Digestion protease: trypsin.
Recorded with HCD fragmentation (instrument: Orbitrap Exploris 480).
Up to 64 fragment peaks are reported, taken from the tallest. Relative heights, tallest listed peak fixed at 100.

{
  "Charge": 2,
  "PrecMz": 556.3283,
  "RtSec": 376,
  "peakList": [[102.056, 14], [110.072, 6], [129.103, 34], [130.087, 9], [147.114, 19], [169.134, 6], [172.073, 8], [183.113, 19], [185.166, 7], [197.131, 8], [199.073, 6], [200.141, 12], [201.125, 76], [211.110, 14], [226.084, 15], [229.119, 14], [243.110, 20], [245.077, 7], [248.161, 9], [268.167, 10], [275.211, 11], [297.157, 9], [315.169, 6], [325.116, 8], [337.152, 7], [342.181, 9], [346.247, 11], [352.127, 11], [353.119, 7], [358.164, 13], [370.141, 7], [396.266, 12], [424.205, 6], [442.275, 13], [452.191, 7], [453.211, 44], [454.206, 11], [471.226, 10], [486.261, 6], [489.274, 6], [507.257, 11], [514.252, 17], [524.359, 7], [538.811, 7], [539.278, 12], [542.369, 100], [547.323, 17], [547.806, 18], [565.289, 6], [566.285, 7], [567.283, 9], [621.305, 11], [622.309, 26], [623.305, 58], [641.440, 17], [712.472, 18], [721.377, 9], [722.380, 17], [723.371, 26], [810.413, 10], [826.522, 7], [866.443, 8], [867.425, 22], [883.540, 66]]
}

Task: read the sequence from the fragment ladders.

Precursor (2+) at m/z 556.3283: neutral mass 1110.642 Da.

The y ladder begins at 19.018 (water plus a proton) and is read from the C-terminus:
y1 147.114: +128.096 = K
y2 275.211: +128.097 = K
y3 346.247: +71.036 = A
y5 542.369: +196.122 = a gap consistent with P + V
y6 641.440: +99.071 = V
y7 712.472: +71.032 = A
y8 826.522: +114.050 = N
y9 883.540: +57.018 = G
MH+ minus the last y ion: 228.11 = a gap consistent with D + L/I, or E + V, or M + P

b ladder as read from the N-terminus, with a proton (1.007) as the base:
b2 229.119: +228.112 = a gap consistent with D + L/I, or E + V, or M + P
b? 471.226: +242.107 = a gap consistent with E + L/I, or N + Q

That gives [gap 228.112]GNAV[gap 196.122]AKK; these steps do not settle the rest.

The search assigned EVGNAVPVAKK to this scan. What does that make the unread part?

228.112 Da is EV, whose residues add up to 228.111.
196.122 Da is PV, whose residues add up to 196.121.
The whole peptide comes to 1110.640 Da, against 1110.642 measured.

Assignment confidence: 99%
Explained peaks: 102.056: a1 | 129.103: y1-H2O | 130.087: y1-NH3 | 147.114: y1 | 169.134: int. VP-CO | 172.073: int. GN | 197.131: int. VP | 200.141: int. AK | 201.125: a2 | 211.110: b2-H2O | 229.119: b2 | 243.110: int. GNA | 268.167: int. AVP | 275.211: y2 | 342.181: int. VGNA | 346.247: y3 | 396.266: int. PVAK | 442.275: y9++ | 453.211: b5-H2O | 471.226: b5 | 542.369: y5 | 547.323: p-H2O++ | 641.440: y6 | 712.472: y7 | 826.522: y8 | 883.540: y9